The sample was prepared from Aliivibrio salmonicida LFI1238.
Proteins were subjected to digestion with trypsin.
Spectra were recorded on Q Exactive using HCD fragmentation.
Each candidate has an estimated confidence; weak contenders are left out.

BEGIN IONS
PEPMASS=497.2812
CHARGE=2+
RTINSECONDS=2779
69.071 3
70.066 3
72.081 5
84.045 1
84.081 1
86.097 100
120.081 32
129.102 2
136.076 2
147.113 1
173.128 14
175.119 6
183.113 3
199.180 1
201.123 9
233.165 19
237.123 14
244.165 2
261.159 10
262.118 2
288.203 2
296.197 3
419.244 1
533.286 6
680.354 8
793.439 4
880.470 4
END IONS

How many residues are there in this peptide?
Length: 8 residues.

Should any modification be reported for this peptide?
No modifications to list.

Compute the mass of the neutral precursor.
Result 992.548 Da; calc: (m/z − 1.00728) × 2.

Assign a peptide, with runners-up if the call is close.
ISLFNMLR
Estimated probability: 0.99

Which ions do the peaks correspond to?
Imm-L/I	86.10
Imm-F	120.08
int. LF-28	233.17
a2	173.13
int. LF	261.16
b2	201.12
y5	680.35
y1	175.12
y4	533.29
y7	880.47
y6	793.44
b3-18	296.20
b2-18	183.11
int. FN	262.12
y2	288.20
y3	419.24

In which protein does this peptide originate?
Flagellar motor switch protein FliM (fliM, B6EJD1), residues 66 to 73.

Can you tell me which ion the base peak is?
m/z 86.097 corresponds to Imm-L/I, i.e. the immonium ion of leucine or isoleucine.

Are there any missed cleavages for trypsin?
It has none.

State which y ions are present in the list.
y1, y2, y3, y4, y5, y6 and y7.